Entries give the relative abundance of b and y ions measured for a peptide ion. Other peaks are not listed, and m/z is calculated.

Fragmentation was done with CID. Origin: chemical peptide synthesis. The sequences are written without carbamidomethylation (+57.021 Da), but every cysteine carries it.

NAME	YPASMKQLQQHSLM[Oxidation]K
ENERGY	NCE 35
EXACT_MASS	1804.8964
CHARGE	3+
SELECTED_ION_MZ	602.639
M/Z,relative abundance,label
261.123,8,b2
294.148,2,y2
332.160,3,b3
407.232,2,y3
419.193,3,b4
494.264,10,y4
500.766,5,y8++
524.268,3,b9++
550.233,5,b5
564.795,5,y9++
588.298,5,b10++
628.843,5,y10++
631.323,8,y5
656.827,3,b11++
678.328,3,b6
694.363,10,y11++
700.343,5,b12++
737.879,41,y12++
756.885,3,b13++
759.382,7,y6
773.397,100,y13++
806.387,2,b7
821.924,44,y14++
830.403,14,b14++
887.440,2,y7
1000.524,2,y8

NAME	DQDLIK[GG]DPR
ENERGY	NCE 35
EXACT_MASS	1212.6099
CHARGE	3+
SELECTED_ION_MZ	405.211
M/Z,relative abundance,label
175.119,2,y1
244.093,12,b2
272.172,100,y2
315.172,27,y4++
359.120,10,b3
371.714,5,y5++
387.199,14,y3
414.217,4,b6++
428.256,4,y6++
471.730,48,b7++
472.204,36,b4
485.769,11,y7++
549.799,6,y8++
585.288,20,b5
629.337,3,y4

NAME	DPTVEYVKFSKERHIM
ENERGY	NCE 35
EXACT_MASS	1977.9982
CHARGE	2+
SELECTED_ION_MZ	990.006
M/Z,relative abundance,label
542.246,1,b5
556.302,4,y4
685.345,3,y5
705.309,3,b6
719.387,2,y11++
783.909,2,y12++
804.377,4,b7
813.440,3,y6
833.443,3,y13++
858.939,6,b14++
883.967,5,y14++
900.472,7,y7
915.481,26,b15++
932.472,100,b8

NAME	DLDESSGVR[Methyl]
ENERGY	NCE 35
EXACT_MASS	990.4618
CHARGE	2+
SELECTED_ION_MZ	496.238
M/Z,relative abundance,label
189.135,8,y1
229.118,30,b2
288.203,4,y2
344.145,19,b3
345.224,21,y3
382.183,6,y7++
432.257,25,y4
438.725,5,y8++
473.188,26,b4
519.289,48,y5
560.220,13,b5
647.252,8,b6
648.331,27,y6
704.273,2,b7
763.358,100,y7
803.342,12,b8

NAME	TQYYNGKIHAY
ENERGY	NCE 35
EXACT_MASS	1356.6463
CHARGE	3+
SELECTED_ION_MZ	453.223
M/Z,relative abundance,label
182.081,6,y1
195.592,7,y3++
230.114,21,b2
253.118,5,y2
344.692,1,y6++
390.177,1,y3
393.177,6,b3
401.714,27,y7++
483.246,8,y8++
503.261,2,y4
553.275,5,b9++
556.240,2,b4
564.777,100,y9++
588.793,6,b10++
628.807,5,y10++
802.421,2,y7

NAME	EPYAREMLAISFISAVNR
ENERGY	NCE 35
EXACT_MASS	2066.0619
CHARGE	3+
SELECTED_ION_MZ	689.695
M/Z,relative abundance,label
289.162,12,y2
330.195,3,y6++
373.677,2,b6++
388.230,39,y3
390.166,1,b3
403.730,5,y7++
439.197,2,b7++
447.246,6,y8++
459.267,57,y4
461.203,4,b4
495.739,3,b8++
503.788,5,y9++
531.258,14,b9++
539.306,2,y10++
546.299,100,y5
587.800,14,b10++
595.848,3,y11++
617.304,5,b5
631.316,21,b11++
659.383,75,y6
661.368,12,y12++
704.850,24,b12++
725.890,2,y13++
746.347,2,b6
761.392,55,b13++
803.940,2,y14++
804.908,38,b14++
806.452,51,y7
839.459,1,y15++
840.427,14,b15++
877.387,7,b7
889.961,16,b16++
893.484,38,y8
920.991,6,y16++
946.982,7,b17++
969.517,5,y17++
990.471,1,b8
1006.568,6,y9
1061.508,6,b9
1077.605,2,y10
1174.593,5,b10
1261.625,1,b11

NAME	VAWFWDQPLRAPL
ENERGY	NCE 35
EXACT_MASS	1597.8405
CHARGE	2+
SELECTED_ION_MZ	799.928
M/Z,relative abundance,label
229.155,11,y2
300.192,18,y3
333.719,3,y6++
357.192,8,b3
456.293,42,y4
504.261,10,b4
569.377,4,y5
621.835,10,y10++
650.335,24,b10++
666.430,100,y6
685.854,38,b11++
690.340,14,b5
714.875,51,y11++
734.380,21,b12++
750.393,4,y12++
805.367,4,b6
909.515,25,y8
933.425,43,b7
1030.478,3,b8
1095.595,29,y9
1143.562,25,b9
1242.663,15,y10
1299.663,49,b10
1370.700,90,b11
1428.742,1,y11

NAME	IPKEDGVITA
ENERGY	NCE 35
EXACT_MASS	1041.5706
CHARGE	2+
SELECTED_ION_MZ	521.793
M/Z,relative abundance,label
191.103,41,y2
211.144,3,b2
304.187,12,y3
339.239,2,b3
426.745,11,b8++
460.277,3,y5
465.251,40,y9++
468.282,26,b4
477.269,55,b9++
583.309,5,b5
739.398,38,b7
832.441,8,y8
852.483,100,b8
929.494,17,y9
953.530,1,b9